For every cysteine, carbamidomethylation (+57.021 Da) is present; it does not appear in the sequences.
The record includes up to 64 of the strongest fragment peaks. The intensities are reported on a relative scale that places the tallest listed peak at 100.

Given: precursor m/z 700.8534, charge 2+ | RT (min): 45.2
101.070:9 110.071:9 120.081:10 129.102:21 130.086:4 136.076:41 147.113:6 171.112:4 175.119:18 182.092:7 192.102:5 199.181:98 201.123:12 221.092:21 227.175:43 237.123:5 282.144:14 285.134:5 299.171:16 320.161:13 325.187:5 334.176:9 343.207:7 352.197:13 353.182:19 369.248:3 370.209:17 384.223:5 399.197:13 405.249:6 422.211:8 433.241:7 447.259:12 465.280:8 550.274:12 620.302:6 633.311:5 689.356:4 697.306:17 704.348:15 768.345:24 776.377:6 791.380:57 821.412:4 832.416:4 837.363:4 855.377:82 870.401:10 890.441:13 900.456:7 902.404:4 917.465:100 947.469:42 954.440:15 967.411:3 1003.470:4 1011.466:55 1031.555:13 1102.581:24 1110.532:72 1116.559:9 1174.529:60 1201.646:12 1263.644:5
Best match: LIYGVSAM(+15.99)QGW(+3.99)R (90%)
Mods: oxidation on M8 and oxidation to kynurenine on W11
Theoretical neutral mass: 1399.6918 Da
Intensity explained: 64%
From protein: Protein phosphatase 2C homolog 2 (SMACR_06516, A0A8S8ZGC1)
Location: 22-33
Protein's organism: Sordaria macrospora
Precursor neutral mass: 1399.692 Da
Order not shown by the fragments: G10-W11
Assignments: {"immonium Q": 101.070, "immonium Y": 136.076, "y1": 175.119, "a2": 199.181, "YG internal": 221.092, "b2": 227.175, "YGV internal": 320.161, "IYG internal": 334.176, "y3": 422.211, "IYGV internal": 433.241, "b4": 447.259, "y4": 550.274, "y5-CH4SO": 633.311, "y5": 697.306, "y6-CH4SO": 704.348, "y6": 768.345, "y7-CH4SO": 791.380, "y7-H2O": 837.363, "y7": 855.377, "y8-CH4SO": 890.441, "y9-CH4SO": 947.469, "y8": 954.440, "y9": 1011.466, "y10-CH4SO": 1110.532, "y10": 1174.529}

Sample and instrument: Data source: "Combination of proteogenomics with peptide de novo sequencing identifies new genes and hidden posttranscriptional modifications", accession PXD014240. The sample originates from Sordaria macrospora. Sample details: strain: R19027 (wild type); genotype: wild type; genome: PRJNA391581; material: mycelium; time: 7 days; medium: BMM liquid medium; method: trypsin digestion, pH 8. The protease used was trypsin.